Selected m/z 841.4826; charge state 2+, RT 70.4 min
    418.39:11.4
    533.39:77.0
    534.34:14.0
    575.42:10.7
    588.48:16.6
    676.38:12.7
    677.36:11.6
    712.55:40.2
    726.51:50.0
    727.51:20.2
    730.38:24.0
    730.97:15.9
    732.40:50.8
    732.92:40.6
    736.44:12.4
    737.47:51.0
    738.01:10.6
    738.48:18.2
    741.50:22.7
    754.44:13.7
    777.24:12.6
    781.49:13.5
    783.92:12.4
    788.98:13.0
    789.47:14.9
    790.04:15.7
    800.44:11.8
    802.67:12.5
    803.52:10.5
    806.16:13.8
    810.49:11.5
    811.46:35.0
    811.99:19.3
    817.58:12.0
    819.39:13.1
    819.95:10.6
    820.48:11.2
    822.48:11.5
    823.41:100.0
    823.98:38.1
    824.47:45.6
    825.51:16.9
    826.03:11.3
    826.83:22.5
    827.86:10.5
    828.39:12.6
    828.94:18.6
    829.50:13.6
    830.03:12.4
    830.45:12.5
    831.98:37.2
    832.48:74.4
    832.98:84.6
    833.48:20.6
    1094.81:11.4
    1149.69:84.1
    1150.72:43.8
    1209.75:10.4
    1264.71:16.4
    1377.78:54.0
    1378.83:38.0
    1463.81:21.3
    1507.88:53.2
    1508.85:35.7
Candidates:
- [iTRAQ8plex]-LDK[iTRAQ8plex]ENALDR (confidence 0.70)
- [iTRAQ8plex]-LDK[iTRAQ8plex]ENAIDR (confidence 0.20)
These differ only by I and L, which have the same mass.
Precursor neutral mass: 1680.951 Da
Fragment annotation (best match):
    418.39:11.4 b1
    533.39:77.0 b2
    534.34:14.0 b2 iso1
    575.42:10.7 y7^2+
    588.48:16.6 y5
    676.38:12.7 unassigned
    677.36:11.6 unassigned
    712.55:40.2 unassigned
    726.51:50.0 unassigned
    727.51:20.2 unassigned
    730.38:24.0 unassigned
    730.97:15.9 unassigned
    732.40:50.8 unassigned
    732.92:40.6 unassigned
    736.44:12.4 unassigned
    737.47:51.0 unassigned
    738.01:10.6 unassigned
    738.48:18.2 unassigned
    741.50:22.7 unassigned
    754.44:13.7 unassigned
    777.24:12.6 unassigned
    781.49:13.5 unassigned
    783.92:12.4 unassigned
    788.98:13.0 unassigned
    789.47:14.9 unassigned
    790.04:15.7 unassigned
    800.44:11.8 unassigned
    802.67:12.5 unassigned
    803.52:10.5 unassigned
    806.16:13.8 unassigned
    810.49:11.5 unassigned
    811.46:35.0 unassigned
    811.99:19.3 unassigned
    817.58:12.0 unassigned
    819.39:13.1 unassigned
    819.95:10.6 unassigned
    820.48:11.2 unassigned
    822.48:11.5 unassigned
    823.41:100.0 unassigned
    823.98:38.1 unassigned
    824.47:45.6 unassigned
    825.51:16.9 unassigned
    826.03:11.3 unassigned
    826.83:22.5 unassigned
    827.86:10.5 unassigned
    828.39:12.6 unassigned
    828.94:18.6 unassigned
    829.50:13.6 unassigned
    830.03:12.4 unassigned
    830.45:12.5 unassigned
    831.98:37.2 unassigned
    832.48:74.4 prec-18^2+
    832.98:84.6 unassigned
    833.48:20.6 unassigned
    1094.81:11.4 b4
    1149.69:84.1 y7
    1150.72:43.8 y7 iso1
    1209.75:10.4 unassigned
    1264.71:16.4 y8
    1377.78:54.0 unassigned
    1378.83:38.0 unassigned
    1463.81:21.3 unassigned
    1507.88:53.2 b8
    1508.85:35.7 b8 iso1

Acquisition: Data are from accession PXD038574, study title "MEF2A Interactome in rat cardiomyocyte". Sampled organism(s): Rattus norvegicus. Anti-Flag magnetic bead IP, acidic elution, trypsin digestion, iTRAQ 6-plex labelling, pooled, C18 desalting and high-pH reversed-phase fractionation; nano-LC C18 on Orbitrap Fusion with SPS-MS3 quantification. Conditions of this sample: strain: Sprague Dawley; material: primary neonatal cardiomyocytes; treatment: anti-Flag immunoprecipitation; medium: DMEM/F12 with 10% fetal bovine serum; mixed conditions: 3 Flag-MEF2A transfected and 3 non-transfected control IPs. For digestion, trypsin was used. These are CID spectra acquired on Orbitrap Fusion. Fragment m/z values are accurate only to about 0.5.